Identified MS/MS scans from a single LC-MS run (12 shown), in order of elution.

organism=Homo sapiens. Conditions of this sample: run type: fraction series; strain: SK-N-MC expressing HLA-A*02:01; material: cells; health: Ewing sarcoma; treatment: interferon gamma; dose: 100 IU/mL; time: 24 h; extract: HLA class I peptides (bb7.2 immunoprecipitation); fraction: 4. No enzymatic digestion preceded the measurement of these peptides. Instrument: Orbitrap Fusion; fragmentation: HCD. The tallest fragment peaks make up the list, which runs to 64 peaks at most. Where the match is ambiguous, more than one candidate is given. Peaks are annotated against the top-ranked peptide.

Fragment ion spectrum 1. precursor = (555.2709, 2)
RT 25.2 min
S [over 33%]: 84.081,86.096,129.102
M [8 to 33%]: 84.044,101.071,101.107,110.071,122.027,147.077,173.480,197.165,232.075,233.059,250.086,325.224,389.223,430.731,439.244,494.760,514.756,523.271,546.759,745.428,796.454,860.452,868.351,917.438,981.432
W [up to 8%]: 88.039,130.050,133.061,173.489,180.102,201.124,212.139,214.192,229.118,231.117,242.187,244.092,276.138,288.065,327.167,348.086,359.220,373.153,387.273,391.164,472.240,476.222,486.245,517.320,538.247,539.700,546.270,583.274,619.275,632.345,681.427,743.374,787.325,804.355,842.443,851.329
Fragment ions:
mz,ion
122.027,y1 +C
250.086,y2 +Q
868.351,y7
981.432,y8 +I
242.187,b2 +KI
389.223,b3 +M(ox)
517.320,b4 +K
632.345,b5 +D
745.428,b6 +L
860.452,b7 +D
430.731,b7^2
494.760,b8^2 +Q
232.075,y2-18
233.059,y2-17
348.086,y3-17
804.355,y7-64
851.329,y7-17
917.438,y8-64
325.224,b3-64
681.427,b6-64
796.454,b7-64
842.443,b7-18
486.245,b8-17^2
101.107,a1
214.192,a2
523.271,p-64^2
546.270,p-18^2
546.759,p-17^2
391.164,int. M(ox)KD
472.240,int. KDLD
84.044,Q-17 immonium
84.081,K-17 immonium
86.096,L/I immonium
88.039,D immonium
101.071,Q immonium
Shortlist: {"KIM(ox)KDLDQC": 0.99}
Mass error: +1.4 ppm; Cleavages seen: 8 of 8; Residues whose order the peaks leave open: none

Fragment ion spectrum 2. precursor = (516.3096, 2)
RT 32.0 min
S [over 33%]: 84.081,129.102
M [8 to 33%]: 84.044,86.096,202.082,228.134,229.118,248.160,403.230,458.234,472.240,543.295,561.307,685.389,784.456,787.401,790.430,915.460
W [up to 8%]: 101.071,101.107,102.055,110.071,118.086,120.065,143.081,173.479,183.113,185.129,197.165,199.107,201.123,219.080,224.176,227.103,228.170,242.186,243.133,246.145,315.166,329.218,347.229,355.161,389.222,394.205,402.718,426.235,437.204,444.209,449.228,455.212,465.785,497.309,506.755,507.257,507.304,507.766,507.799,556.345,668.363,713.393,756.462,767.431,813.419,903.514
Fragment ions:
mz,ion
120.065,y1 +T
248.160,y2 +K
347.229,y3 +V
790.430,y7
903.514,y8 +L
242.186,b2 +KL
329.218,b3 +S
556.345,b5 +NL
685.389,b6 +E
784.456,b7 +V
102.055,y1-18
224.176,b2-18
426.235,b4-17
668.363,b6-17
767.431,b7-17
101.107,a1
756.462,a7
507.304,p-18^2
507.799,p-17^2
315.166,int. LSN
444.209,int. SNLE
84.044,E-18 immonium
84.081,K-17 immonium
86.096,L/I immonium
Shortlist: {"KLSNLEVKT": 0.99}
Mass error: +2.3 ppm; Cleavages seen: 7 of 8; Residues whose order the peaks leave open: N4-L5
Apparently also in the isolation window: KIM(ox)ATPEQV, charge 2, m/z 516.77; its peaks: y1 118.086, y2 246.145, b3 389.222, y4 472.240, b5 561.307, b7 787.401, b8 915.460

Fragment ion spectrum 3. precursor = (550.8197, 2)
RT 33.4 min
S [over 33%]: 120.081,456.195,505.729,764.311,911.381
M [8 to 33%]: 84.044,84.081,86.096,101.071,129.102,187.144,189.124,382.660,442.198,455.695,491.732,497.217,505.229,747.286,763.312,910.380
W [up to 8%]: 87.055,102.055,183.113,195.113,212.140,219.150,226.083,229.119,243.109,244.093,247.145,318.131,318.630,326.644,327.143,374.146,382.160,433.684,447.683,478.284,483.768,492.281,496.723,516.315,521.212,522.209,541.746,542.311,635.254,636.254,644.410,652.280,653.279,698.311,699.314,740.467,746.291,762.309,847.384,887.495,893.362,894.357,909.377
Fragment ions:
mz,ion
740.467,b6
492.281,b8^2 +NE
229.119,y2-18
483.768,b8-17^2
542.311,p-17^2
84.044,E-18 immonium
84.081,K-17 immonium
86.096,L/I immonium
87.055,N immonium
101.071,Q immonium
102.055,E immonium
Shortlist: {"KLKELQNEV": 0.85}
Mass error: +1.0 ppm; Cleavages seen: 2 of 8; Residues whose order the peaks leave open: K1-Q6, N7-E8

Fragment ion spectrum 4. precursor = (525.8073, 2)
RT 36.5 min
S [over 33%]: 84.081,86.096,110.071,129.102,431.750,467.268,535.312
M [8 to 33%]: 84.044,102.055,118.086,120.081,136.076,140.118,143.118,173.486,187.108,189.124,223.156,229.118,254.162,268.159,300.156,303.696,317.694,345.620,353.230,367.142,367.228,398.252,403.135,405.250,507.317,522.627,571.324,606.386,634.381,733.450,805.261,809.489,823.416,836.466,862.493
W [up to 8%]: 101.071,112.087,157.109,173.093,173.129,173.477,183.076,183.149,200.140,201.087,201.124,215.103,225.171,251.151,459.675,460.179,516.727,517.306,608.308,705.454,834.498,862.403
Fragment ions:
mz,ion
118.086,y1 +V
189.124,y2 +A
398.252,b3 +RIQ
535.312,b4 +H
268.159,b4^2
634.381,b5 +V
317.694,b5^2
733.450,b6 +V
367.228,b6^2
862.493,b7 +E
431.750,b7^2
467.268,b8^2 +A
300.156,y3-18
517.306,b4-18
507.317,a4
606.386,a5
705.454,a6
834.498,a7
173.093,int. EA-28
183.076,int. EA-18
201.087,int. EA
201.124,int. VE-28
229.118,int. VE
84.044,E-18 immonium
86.096,L/I immonium
101.071,Q immonium
102.055,E immonium
110.071,H immonium
112.087,R-17 immonium
Shortlist: {"RIQHVVEAV": 0.99}
Mass error: +1.8 ppm; Cleavages seen: 6 of 8; Residues whose order the peaks leave open: R1-Q3

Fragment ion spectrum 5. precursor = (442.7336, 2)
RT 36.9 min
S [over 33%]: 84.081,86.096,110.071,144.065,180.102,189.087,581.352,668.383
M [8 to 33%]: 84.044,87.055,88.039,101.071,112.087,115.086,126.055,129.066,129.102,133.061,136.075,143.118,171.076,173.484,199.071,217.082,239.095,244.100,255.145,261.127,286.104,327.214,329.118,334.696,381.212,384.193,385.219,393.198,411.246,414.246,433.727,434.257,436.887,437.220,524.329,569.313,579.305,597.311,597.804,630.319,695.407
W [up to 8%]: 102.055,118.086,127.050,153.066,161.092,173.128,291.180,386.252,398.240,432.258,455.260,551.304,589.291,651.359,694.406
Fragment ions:
mz,ion
118.086,y1 +V
255.145,y2 +H
411.246,y3 +R
524.329,y4 +L
581.352,y5 +G
291.180,y5^2
668.383,y6 +S
334.696,y6^2
385.219,y7^2 +T
217.082,b2 +DT
630.319,b6
384.193,b7^2 +H
651.359,y6-17
199.071,b2-18
286.104,b3-18
88.039,a1
189.087,a2
433.727,p-18^2
327.214,int. GLR
414.246,int. SGLR
86.096,L/I immonium
110.071,H immonium
112.087,R-17 immonium
Shortlist: {"DTSGLRHV": 0.99}
Mass error: +1.7 ppm; Cleavages seen: 7 of 7; Residues whose order the peaks leave open: none

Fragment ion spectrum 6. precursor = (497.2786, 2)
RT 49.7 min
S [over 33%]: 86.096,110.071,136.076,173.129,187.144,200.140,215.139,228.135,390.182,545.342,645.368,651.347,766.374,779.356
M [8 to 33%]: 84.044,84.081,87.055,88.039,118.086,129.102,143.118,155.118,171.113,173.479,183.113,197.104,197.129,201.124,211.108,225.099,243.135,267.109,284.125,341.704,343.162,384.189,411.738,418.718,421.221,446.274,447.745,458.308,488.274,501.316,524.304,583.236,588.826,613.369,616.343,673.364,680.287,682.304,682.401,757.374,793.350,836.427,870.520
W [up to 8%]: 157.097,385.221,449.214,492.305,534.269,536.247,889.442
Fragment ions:
mz,ion
118.086,y1 +V
458.308,y4 +LRA
545.342,y5 +S
682.401,y6 +H
341.704,y6^2
385.221,y7^2 +S
449.214,b4
536.247,b5 +S
171.113,y2-18
84.044,a1
197.129,a2
421.221,a4
488.274,p-18^2
86.096,L/I immonium
110.071,H immonium
Shortlist: {"(pyro)-QLSHSLRAV": 0.99}
Mass error: +2.3 ppm; Cleavages seen: 5 of 8; Residues whose order the peaks leave open: Q1-L2, L6-A8

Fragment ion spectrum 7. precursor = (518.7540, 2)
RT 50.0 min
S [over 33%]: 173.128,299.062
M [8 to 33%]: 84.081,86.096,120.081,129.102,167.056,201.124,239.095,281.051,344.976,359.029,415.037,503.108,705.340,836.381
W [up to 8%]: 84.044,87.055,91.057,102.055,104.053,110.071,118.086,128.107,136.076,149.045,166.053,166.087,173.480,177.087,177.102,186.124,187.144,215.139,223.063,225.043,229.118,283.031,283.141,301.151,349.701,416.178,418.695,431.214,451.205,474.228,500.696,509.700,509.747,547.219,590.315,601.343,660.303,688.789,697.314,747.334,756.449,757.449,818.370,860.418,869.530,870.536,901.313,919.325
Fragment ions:
mz,ion
177.087,y2 +SA
590.315,y6
705.340,y7 +D
836.381,y8 +M
418.695,y8^2
201.124,b2 +SI
747.334,b7
860.418,b8 +L
474.228,b9^2 +S
818.370,y8-18
173.128,a2
509.747,p-18^2
301.151,int. DGK
416.178,int. DGKD
84.081,K-17 immonium
86.096,L/I immonium
104.053,M immonium
Shortlist: {"SIMDGKDLSA": 0.99}
Mass error: +2.7 ppm; Cleavages seen: 6 of 9; Residues whose order the peaks leave open: S1-I2, G5-D7

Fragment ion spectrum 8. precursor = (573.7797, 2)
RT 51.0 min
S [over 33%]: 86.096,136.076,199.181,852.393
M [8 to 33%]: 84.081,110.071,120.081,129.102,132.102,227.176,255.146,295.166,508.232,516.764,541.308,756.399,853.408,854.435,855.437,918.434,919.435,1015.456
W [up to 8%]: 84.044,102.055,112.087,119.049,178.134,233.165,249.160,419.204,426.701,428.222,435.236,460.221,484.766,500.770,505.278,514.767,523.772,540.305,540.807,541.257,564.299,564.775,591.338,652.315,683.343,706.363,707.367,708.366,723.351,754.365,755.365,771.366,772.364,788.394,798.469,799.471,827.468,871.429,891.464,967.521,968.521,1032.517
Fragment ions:
mz,ion
132.102,y1 +L
295.166,y2 +Y
505.278,b4
652.315,b5 +M(ox)
723.351,b6 +A
852.393,b7 +E
426.701,b7^2
1015.456,b8 +Y
508.232,b8^2
853.408,y7-64
788.394,b7-64
564.775,p-18^2
84.044,E-18 immonium
84.081,K-17 immonium
86.096,L/I immonium
102.055,E immonium
120.081,F immonium
136.076,Y immonium
Shortlist: {"KTFQM(ox)AEYL": 0.99}
Mass error: +1.9 ppm; Cleavages seen: 5 of 8; Residues whose order the peaks leave open: K1-Q4

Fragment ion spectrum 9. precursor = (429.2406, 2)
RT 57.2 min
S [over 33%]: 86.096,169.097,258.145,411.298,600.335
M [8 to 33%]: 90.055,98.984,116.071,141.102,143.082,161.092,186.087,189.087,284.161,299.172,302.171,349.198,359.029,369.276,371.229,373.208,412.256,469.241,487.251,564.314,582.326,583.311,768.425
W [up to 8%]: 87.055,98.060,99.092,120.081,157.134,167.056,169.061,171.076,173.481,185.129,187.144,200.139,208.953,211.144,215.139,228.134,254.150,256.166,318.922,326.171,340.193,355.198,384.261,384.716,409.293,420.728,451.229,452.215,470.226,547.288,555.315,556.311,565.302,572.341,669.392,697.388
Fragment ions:
mz,ion
90.055,y1 +A
161.092,y2 +A
258.145,y3 +P
371.229,y4 +I
556.311,y6 +AN
669.392,y7 +I
189.087,b2 +ST
302.171,b3 +I
373.208,b4 +A
487.251,b5 +N
600.335,b6 +I
697.388,b7 +P
768.425,b8 +A
143.082,y2-18
171.076,b2-18
284.161,b3-18
355.198,b4-18
469.241,b5-18
470.226,b5-17
582.326,b6-18
583.311,b6-17
572.341,a6
420.728,p-17^2
141.102,int. PA-28
157.134,int. IA-28
169.097,int. PA
185.129,int. IA
186.087,int. AN
187.144,int. TI-28
200.139,int. NI-28
211.144,int. IP
215.139,int. TI
228.134,int. NI
299.172,int. IAN
412.256,int. IANI
86.096,L/I immonium
87.055,N immonium
Shortlist: {"STIANIPAA": 0.99}
Mass error: +1.4 ppm; Cleavages seen: 7 of 8; Residues whose order the peaks leave open: S1-T2

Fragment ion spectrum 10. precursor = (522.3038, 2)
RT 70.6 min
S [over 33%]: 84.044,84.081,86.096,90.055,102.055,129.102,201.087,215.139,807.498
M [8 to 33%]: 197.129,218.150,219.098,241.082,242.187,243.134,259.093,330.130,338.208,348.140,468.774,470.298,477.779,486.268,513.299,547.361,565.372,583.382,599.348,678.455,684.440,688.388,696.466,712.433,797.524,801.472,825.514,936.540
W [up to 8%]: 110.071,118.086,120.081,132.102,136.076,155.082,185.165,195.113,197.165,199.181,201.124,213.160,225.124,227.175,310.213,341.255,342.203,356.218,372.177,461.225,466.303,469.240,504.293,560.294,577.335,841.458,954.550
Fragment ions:
mz,ion
90.055,y1 +A
219.098,y2 +E
348.140,y3 +E
461.225,y4 +L
560.294,y5 +V
688.388,y6 +K
801.472,y7 +I
243.134,b2 +EL
356.218,b3 +I
583.382,b5 +KV
696.466,b6 +L
825.514,b7 +E
954.550,b8 +E
477.779,b8^2
201.087,y2-18
330.130,y3-18
225.124,b2-18
338.208,b3-18
466.303,b4-18
565.372,b5-18
678.455,b6-18
807.498,b7-18
936.540,b8-18
468.774,b8-18^2
102.055,a1
215.139,a2
513.299,p-18^2
185.165,int. VL-28
199.181,int. LI-28
213.160,int. VL
227.175,int. LI
241.082,int. EE-18
242.187,int. IK
259.093,int. EE
341.255,int. IKV
342.203,int. VLE
372.177,int. LEE
470.298,int. KVLE
84.044,E-18 immonium
84.081,K-17 immonium
86.096,L/I immonium
Shortlist: {"ELIKVLEEA": 0.99}
Mass error: +1.9 ppm; Cleavages seen: 7 of 8; Residues whose order the peaks leave open: E1-L2

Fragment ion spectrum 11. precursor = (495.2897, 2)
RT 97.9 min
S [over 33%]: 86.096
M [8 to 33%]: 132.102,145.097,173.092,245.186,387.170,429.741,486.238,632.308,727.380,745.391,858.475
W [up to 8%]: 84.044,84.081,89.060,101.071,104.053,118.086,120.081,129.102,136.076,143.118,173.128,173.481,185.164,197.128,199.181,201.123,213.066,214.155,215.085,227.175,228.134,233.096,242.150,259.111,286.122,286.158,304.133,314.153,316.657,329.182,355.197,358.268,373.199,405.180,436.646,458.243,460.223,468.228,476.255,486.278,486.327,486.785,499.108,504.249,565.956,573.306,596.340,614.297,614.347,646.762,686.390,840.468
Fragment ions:
mz,ion
132.102,y1 +L
245.186,y2 +L
358.268,y3 +I
486.327,y4 +Q
173.092,b2 +TA
304.133,b3 +M
405.180,b4 +T
504.249,b5 +V
632.308,b6 +Q
745.391,b7 +I
858.475,b8 +L
227.175,y2-18
286.122,b3-18
387.170,b4-18
486.238,b5-18
614.297,b6-18
727.380,b7-18
840.468,b8-18
145.097,a2
476.255,a5
486.278,p-18^2
173.128,int. TV-28
201.123,int. TV
214.155,int. QI-28
215.085,int. MT-18
228.134,int. VQ
233.096,int. MT
242.150,int. QI
329.182,int. TVQ
460.223,int. MTVQ
84.044,Q-17 immonium
86.096,L/I immonium
101.071,Q immonium
104.053,M immonium
Shortlist: {"TAMTVQILL": 0.99}
Mass error: +2.2 ppm; Cleavages seen: 7 of 8; Residues whose order the peaks leave open: T1-A2

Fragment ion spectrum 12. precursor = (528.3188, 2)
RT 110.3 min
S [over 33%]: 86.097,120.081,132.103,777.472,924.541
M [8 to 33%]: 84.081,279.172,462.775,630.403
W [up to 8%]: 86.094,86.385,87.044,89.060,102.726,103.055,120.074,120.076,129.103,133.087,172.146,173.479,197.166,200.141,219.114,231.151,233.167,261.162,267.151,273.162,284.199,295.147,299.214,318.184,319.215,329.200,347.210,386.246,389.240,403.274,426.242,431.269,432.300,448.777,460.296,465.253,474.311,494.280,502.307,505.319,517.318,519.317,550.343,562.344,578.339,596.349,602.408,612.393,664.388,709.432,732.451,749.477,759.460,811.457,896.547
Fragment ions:
mz,ion
132.103,y1 +I
279.172,y2 +F
426.242,y3 +F
596.349,y5 +GL
709.432,y6 +L
200.141,b2 +KA
347.210,b3 +F
460.296,b4 +L
517.318,b5 +G
630.403,b6 +L
777.472,b7 +F
389.240,b7^2
924.541,b8 +F
462.775,b8^2
261.162,y2-18
329.200,b3-18
612.393,b6-18
759.460,b7-18
172.146,a2
319.215,a3
432.300,a4
602.408,a6
749.477,a7
896.547,a8
519.317,p-18^2
219.114,int. AF
267.151,int. FF-28
284.199,int. LGL
295.147,int. FF
318.184,int. FLG
431.269,int. FLGL
465.253,int. GLFF
84.081,K-17 immonium
86.097,L/I immonium
120.081,F immonium
Shortlist: {"KAFLGLFFI": 0.99}
Mass error: +1.4 ppm; Cleavages seen: 7 of 8; Residues whose order the peaks leave open: K1-A2